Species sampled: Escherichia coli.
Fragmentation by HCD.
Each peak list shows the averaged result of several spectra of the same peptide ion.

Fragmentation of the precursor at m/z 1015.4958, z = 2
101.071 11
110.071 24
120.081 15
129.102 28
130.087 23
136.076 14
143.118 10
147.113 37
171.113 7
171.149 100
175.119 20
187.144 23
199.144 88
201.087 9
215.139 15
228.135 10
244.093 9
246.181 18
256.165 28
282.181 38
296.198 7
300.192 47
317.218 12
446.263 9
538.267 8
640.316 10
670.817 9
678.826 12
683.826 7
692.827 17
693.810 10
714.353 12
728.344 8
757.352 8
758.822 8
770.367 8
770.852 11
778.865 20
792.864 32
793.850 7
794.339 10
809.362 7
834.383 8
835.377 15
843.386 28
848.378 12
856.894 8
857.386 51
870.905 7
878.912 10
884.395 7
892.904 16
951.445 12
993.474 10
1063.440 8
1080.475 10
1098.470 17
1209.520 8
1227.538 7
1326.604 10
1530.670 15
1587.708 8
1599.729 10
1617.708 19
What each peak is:
mz,ion
147.11,y1
246.18,y2
317.22,y3
446.26,y4
1098.47,y10
1227.54,y11
1326.60,y12
1530.67,y14
1617.71,y15
809.36,y15^2
199.14,b2
300.19,b3
129.10,y1-18
130.09,y1-17
794.34,y7-18
1080.48,y10-18
1209.52,y11-18
1599.73,y15-18
856.89,y16-18^2
857.39,y16-17^2
282.18,b3-18
171.15,a2
143.12,int AV-28
171.11,int AV
187.14,int TL-28
201.09,int EA
215.14,int TL
101.07,Q immonium
120.08,F immonium
Top hit: VVTLSGFVESQAQAEEAVK + a potassium ion in place of a proton (+37.956 Da) (site open) (almost certain)
Protein: Osmotically-inducible protein Y (osmY, P0AFH8)
Taxon: Escherichia coli